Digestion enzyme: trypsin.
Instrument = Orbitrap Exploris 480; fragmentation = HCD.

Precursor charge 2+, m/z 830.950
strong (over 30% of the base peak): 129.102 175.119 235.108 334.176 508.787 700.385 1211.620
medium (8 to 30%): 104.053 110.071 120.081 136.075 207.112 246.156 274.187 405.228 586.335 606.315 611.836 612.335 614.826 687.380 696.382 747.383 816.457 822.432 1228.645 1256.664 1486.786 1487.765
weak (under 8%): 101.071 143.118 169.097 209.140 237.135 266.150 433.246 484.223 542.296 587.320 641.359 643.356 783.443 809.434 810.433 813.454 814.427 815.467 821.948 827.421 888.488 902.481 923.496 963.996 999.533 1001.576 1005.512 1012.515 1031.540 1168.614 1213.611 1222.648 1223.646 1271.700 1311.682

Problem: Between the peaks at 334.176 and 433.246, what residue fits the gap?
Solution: A residue mass of 99.068, that of valine (V), matches the observed gap of 99.070.

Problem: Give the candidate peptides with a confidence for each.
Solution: SFVVPDLRAAAEVMR
Reliability: very strong

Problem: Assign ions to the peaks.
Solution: 175.119 = y1 +R, 405.228 = y3 +VM, 747.383 = y7, 508.787 = y9^2 +LR, 1228.645 = y11 +PD, 614.826 = y11^2, 235.108 = b2 +SF, 334.176 = b3 +V, 433.246 = b4 +V, 1256.664 = b12, 1486.786 = b14 +VM, 999.533 = y9-NH3, 1211.620 = y11-NH3, 606.315 = y11-NH3^2, 207.112 = a2, 821.948 = p-H2O^2, 822.432 = p-NH3^2, 104.053 = M immonium, 120.081 = F immonium

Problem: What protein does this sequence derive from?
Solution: LUD domain-containing protein (Amuc_1287, B2URM7), residues 21 to 35.